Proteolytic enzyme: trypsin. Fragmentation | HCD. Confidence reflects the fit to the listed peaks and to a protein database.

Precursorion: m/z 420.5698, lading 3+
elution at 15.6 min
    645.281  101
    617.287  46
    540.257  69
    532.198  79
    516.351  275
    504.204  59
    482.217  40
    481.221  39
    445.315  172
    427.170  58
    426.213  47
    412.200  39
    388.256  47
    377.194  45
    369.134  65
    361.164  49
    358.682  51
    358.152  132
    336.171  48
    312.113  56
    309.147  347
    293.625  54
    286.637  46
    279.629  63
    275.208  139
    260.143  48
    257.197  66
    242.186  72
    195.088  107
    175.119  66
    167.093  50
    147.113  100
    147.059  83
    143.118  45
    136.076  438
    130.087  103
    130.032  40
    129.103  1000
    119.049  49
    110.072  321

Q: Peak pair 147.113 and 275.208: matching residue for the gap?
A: The interval measures 128.095 and matches lysine (K), residue mass 128.095.

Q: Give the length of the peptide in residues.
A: A total of 11 residues.

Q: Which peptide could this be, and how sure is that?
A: YGHC(+71.04)LVAGLKK
Confidence in the match: high, 90%
Competing matches: none

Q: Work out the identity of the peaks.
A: 110.07 -> Imm-H; 129.10 -> y1-18; 130.09 -> y1-17; 136.08 -> Imm-Y; 147.11 -> y1; 257.20 -> y2-18; 275.21 -> y2; 358.15 -> b3; 369.13 -> int(GHC(+71.04)); 445.32 -> y4; 482.22 -> int(GHC(+71.04)L); 504.20 -> a4; 516.35 -> y5; 532.20 -> b4; 617.29 -> a5; 645.28 -> b5

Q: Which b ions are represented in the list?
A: b3, b4 and b5.

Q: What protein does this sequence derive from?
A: Large ribosomal subunit protein eL27z (RPL27A, Q9SKX8), residues 38 to 48 (other genes whose proteins hold it: 4).